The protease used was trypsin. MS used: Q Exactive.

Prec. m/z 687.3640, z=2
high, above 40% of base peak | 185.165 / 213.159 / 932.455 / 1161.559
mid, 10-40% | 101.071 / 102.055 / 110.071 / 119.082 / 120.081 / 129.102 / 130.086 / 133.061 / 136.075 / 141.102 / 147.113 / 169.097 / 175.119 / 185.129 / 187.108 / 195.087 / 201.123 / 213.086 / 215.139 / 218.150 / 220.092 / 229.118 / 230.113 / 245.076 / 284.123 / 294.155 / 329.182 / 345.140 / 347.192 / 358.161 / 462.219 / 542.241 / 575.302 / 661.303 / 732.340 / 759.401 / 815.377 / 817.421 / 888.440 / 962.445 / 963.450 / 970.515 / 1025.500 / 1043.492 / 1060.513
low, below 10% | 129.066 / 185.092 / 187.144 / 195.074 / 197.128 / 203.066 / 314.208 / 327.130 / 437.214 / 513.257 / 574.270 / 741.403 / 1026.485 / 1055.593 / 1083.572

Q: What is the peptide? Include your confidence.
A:
* VLTQDELLDEAK (0.99)

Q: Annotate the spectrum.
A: y1 147.11 | y2 218.15 | y3 347.19 | y4 462.22 | y5 575.30 | y7 817.42 | y8 932.46 | y9 1060.51 | y10 1161.56 | b2 213.16 | b3 314.21 | y1-H2O 129.10 | y1-NH3 130.09 | y2-NH3 201.12 | y3-H2O 329.18 | y9-NH3 1043.49 | a2 185.17 | internal LT-CO 187.14 | internal LT-H2O 197.13 | internal LT 215.14 | internal LD 229.12 | internal TQ 230.11 | internal DE 245.08 | internal TQD-H2O 327.13 | internal TQD 345.14 | internal DEL 358.16 | imm. Q 101.07 | imm. E 102.06

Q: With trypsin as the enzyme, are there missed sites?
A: Count: 0.

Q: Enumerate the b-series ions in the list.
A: b2 and b3.